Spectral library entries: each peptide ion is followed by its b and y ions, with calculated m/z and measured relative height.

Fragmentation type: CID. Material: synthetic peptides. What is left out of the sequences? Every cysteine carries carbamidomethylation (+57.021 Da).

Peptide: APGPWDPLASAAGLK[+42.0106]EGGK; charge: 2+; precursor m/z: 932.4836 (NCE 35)
509.251; 40 <b5>
560.304; 190 <y5>
620.848; 30 <y13²⁺>
624.278; 410 <b6>
673.388; 50 <y6>
730.409; 220 <y7>
737.888; 40 <b15²⁺>
771.402; 20 <y15²⁺>
801.446; 170 <y8>
802.409; 70 <b16²⁺>
819.928; 190 <y16²⁺>
834.414; 90 <b8>
848.439; 430 <y17²⁺>
859.431; 30 <b18²⁺>
872.484; 110 <y9>
896.965; 210 <y18²⁺>
905.452; 130 <b9>
959.516; 220 <y10>
992.484; 50 <b10>
1030.553; 120 <y11>
1063.521; 50 <b11>
1134.558; 80 <b12>
1143.637; 30 <y12>
1191.579; 30 <b13>
1240.690; 1000 <y13>
1304.663; 90 <b14>
1355.717; 100 <y14>
1638.849; 10 <y16>
1695.870; 30 <y17>

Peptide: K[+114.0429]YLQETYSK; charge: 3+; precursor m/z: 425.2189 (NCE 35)
136.074; 20 <imm(Y)>
147.113; 30 <y1>
234.145; 110 <y2>
249.632; 120 <y4²⁺>
260.150; 270 <b3²⁺>
314.153; 60 <y5²⁺>
324.179; 940 <b4²⁺>
378.182; 350 <y6²⁺>
388.701; 590 <b5²⁺>
397.208; 440 <y3>
406.208; 850 <b2>
434.724; 140 <y7²⁺>
439.224; 170 <b6²⁺>
498.256; 640 <y4>
516.256; 20 <y8²⁺>
519.293; 500 <b3>
520.756; 200 <b7²⁺>
564.272; 60 <b8²⁺>
627.298; 1000 <y5>
647.351; 200 <b4>
755.357; 230 <y6>
776.394; 60 <b5>

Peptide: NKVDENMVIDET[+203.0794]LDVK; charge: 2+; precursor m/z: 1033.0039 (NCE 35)
342.214; 200 <b3>
361.208; 100 <y3>
457.241; 290 <b4>
474.292; 100 <y4>
522.263; 10 <b9²⁺>
568.290; 20 <y8²⁺>
586.283; 210 <b5>
644.298; 130 <b11²⁺>
683.345; 100 <y10²⁺>
700.326; 100 <b6>
778.419; 130 <y5>
796.361; 60 <b12²⁺>
831.367; 370 <b7>
852.903; 10 <b13²⁺>
907.462; 540 <y6>
910.417; 20 <b14²⁺>
911.935; 30 <y14²⁺>
930.435; 860 <b8>
959.951; 40 <b15²⁺>
975.982; 150 <y15²⁺>
1022.489; 370 <y7>
1043.519; 310 <b9>
1135.573; 600 <y8>
1158.546; 1000 <b10>
1234.641; 290 <y9>
1287.589; 250 <b11>
1365.682; 170 <y10>
1479.725; 270 <y11>
1591.716; 60 <b12>
1608.767; 180 <y12>
1704.800; 30 <b13>
1723.794; 250 <y13>
1819.827; 440 <b14>
1822.863; 190 <y14>
1918.895; 40 <b15>

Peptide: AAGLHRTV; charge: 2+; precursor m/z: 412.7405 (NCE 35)
143.081; 70 <b2>
200.103; 90 <b3>
219.134; 40 <y2>
225.627; 10 <b5²⁺>
256.651; 180 <y4²⁺>
303.677; 40 <b6²⁺>
313.187; 190 <b4>
341.703; 1000 <y6²⁺>
354.201; 300 <b7²⁺>
375.235; 210 <y3>
377.222; 400 <y7²⁺>
450.246; 90 <b5>
512.294; 570 <y4>
606.347; 160 <b6>
625.378; 30 <y5>
682.399; 220 <y6>

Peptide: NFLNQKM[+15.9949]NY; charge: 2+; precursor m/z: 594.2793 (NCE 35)
182.081; 97 <y1>
262.119; 419 <b2>
296.124; 129 <y2>
350.160; 16 <y5²⁺>
375.203; 726 <b3>
407.182; 48 <y6²⁺>
443.159; 81 <y3>
446.721; 48 <b7²⁺>
463.724; 258 <y7²⁺>
489.246; 258 <b4>
503.742; 742 <b8²⁺>
537.258; 194 <y8²⁺>
571.254; 1000 <y4>
617.304; 194 <b5>
699.313; 194 <y5>
745.399; 113 <b6>
813.356; 919 <y6>
892.435; 274 <b7>
926.440; 581 <y7>
1006.477; 145 <b8>